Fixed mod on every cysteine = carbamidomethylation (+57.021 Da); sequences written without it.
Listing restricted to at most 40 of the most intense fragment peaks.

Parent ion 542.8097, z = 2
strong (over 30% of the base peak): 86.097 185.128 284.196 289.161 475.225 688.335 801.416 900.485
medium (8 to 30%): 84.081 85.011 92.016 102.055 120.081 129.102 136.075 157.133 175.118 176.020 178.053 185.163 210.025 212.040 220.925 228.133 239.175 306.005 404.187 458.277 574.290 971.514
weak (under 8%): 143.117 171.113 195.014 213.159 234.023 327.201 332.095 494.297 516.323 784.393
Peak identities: y1+ at 175.12; y2+ at 289.16; y3+ at 404.19; y4+ at 475.23; y5+ at 574.29; y6+ at 688.34; y7+ at 801.42; y8+ at 900.49; y9+ at 971.51; b2+ at 185.13; b3+ at 284.20; y7-NH3+ at 784.39; b5-NH3+ at 494.30; a2+ at 157.13; internal AV-CO at 143.12; internal AV at 171.11; internal VL-CO at 185.16; internal VL at 213.16; internal LN at 228.13; internal VLN at 327.20; Imm-L/I at 86.10
Candidate peptides:
#1 LAVLNVADNR [0.99]
Modified residues: none
Chemical formula: C46H81N15O15
Calculated mass: 1083.6037 Da
Error: +1.1 ppm
Matched intensity: 72%
Cleavages seen: 9 of 9
Measured neutral mass: 1083.605 Da

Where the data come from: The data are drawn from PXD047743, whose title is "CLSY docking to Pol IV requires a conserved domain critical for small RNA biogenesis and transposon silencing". Material from Arabidopsis thaliana was analysed. Flower tissue immunoprecipitation, methanol/ammonium acetate precipitation, reduction, alkylation, trypsin digestion; Easy-nanoLC-1000 coupled to Q-Exactive Plus, data-dependent acquisition, 160 min gradient. Conditions of this sample: material: flowers, immunoprecipitated. Protein cleavage by trypsin.